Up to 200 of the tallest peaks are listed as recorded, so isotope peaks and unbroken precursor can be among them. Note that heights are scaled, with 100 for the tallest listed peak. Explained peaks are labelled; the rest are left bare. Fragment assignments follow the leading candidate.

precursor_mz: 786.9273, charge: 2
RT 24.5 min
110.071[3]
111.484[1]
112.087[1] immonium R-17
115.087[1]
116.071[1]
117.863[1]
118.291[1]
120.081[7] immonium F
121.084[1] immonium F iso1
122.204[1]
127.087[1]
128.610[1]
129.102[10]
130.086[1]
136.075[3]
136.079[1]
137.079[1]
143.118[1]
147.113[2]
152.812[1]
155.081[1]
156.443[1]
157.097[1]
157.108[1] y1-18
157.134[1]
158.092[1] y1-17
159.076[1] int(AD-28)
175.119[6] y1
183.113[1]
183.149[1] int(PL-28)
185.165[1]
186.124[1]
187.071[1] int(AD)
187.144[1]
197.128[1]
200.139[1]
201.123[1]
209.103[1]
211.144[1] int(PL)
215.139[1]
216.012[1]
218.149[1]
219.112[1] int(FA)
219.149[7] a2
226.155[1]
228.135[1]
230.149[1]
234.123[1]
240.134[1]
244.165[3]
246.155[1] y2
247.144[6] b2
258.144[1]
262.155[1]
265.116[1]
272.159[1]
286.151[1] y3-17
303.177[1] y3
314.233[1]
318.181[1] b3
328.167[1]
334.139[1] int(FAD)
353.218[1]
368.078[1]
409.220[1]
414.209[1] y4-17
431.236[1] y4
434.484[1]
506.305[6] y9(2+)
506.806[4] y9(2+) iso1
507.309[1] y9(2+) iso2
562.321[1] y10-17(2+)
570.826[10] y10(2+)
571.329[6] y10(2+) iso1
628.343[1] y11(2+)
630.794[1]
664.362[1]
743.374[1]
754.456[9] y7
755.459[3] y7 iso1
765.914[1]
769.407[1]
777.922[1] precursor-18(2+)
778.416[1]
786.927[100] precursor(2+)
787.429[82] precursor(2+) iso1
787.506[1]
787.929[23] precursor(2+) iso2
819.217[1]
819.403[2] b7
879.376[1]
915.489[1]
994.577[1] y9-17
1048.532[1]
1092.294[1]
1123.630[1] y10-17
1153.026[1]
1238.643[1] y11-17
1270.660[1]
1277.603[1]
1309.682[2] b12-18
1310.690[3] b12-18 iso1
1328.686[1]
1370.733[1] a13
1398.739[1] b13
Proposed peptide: VFADETRPLLQGAR (99%)
Elemental formula: C69H113N21O21
Intensity explained: 84%
Protein's organism: Roseburia intestinalis
Observed mass: 1571.840 Da

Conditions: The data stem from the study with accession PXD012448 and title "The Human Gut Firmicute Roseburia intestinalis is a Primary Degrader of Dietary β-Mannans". Species: Roseburia intestinalis L1-82. Sample conditions: strain: L1-82; genome: PRJNA30005; medium: YCFA with 0.5% glucose; time: mid-exponential phase. The proteins had been digested by trypsin. Spectra were recorded on Q Exactive using HCD fragmentation.